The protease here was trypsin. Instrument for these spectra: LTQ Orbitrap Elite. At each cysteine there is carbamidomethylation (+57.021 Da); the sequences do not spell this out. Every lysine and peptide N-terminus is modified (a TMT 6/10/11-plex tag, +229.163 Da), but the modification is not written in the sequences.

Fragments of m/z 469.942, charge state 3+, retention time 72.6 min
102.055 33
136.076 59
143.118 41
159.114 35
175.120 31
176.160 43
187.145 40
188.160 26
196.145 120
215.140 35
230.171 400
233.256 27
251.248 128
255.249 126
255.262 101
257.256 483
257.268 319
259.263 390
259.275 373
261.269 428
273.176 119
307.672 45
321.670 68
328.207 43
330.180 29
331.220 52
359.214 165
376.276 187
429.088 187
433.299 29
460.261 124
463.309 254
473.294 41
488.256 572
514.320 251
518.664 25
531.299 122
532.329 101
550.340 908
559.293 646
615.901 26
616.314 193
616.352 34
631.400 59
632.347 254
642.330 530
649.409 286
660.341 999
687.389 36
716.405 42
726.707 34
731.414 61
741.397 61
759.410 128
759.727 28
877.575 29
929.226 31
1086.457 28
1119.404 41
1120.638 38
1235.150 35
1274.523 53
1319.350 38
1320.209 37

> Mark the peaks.
  102.06 immonium E
  230.17 intact tag
  331.22 a1
  359.21 b1
  376.28 y1
  460.26 a2
  463.31 y2
  488.26 b2
  531.30 a3
  532.33 y3-H2O
  550.34 y3
  559.29 b3
  631.40 y4-H2O
  632.35 a4
  642.33 b4-H2O
  649.41 y4
  660.34 b4
  731.41 a5
  741.40 b5-H2O
  759.41 b5

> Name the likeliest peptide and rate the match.
EEATVVSSK (99%)

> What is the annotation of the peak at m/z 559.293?
The peak at m/z 559.293 comes from b3, that is, the first 3 residues (EEA), charge 1+.

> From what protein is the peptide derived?
Zona pellucida sperm-binding protein 4 (A0A3Q2CVQ4), residues 489 to 497; it is shared, with other genes numbering 4.

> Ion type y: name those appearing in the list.
y1, y2, y3 and y4.